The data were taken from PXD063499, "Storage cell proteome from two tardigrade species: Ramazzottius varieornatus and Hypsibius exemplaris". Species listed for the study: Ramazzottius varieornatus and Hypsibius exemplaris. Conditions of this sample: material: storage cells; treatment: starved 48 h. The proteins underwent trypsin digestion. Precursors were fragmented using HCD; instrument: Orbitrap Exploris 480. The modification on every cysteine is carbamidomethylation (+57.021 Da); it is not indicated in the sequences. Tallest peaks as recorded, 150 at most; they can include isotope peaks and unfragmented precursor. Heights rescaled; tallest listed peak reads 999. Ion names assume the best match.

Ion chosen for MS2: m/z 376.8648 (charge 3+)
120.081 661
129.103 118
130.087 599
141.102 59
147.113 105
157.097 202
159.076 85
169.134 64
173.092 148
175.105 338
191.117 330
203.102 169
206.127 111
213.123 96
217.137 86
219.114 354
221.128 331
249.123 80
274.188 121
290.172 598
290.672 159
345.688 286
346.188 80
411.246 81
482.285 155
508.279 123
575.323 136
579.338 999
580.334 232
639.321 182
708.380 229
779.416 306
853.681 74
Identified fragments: 274.19 [y2], 411.25 [y3], 206.13 [y3++], 482.29 [y4], 579.34 [y5], 290.17 [y5++], 708.38 [y6], 779.42 [y7], 203.10 [b2], 345.69 [y6-H2O++], 175.11 [a2], 191.12 [internal FA-CO], 219.11 [internal FA], 221.13 [internal TF-CO], 249.12 [internal TF], 120.08 [imm F], 290.67 [y5++ isotope], 346.19 [y6-H2O++ isotope]
Potential peptides:
#1 TTFAEPAHVR, probability 99%
PTMs: none | Chemical formula: C50H77N15O15 | Error: +0.2 ppm | Intensity explained: 70% | Bonds covered: 7 of 9 | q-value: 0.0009 | Protein: Uncharacterized protein (RvY_16068-1, A0A1D1W1N7) | Protein's organism: Ramazzottius varieornatus | Precursor neutral mass: 1127.573 Da | Residues whose order the peaks leave open: V9-R10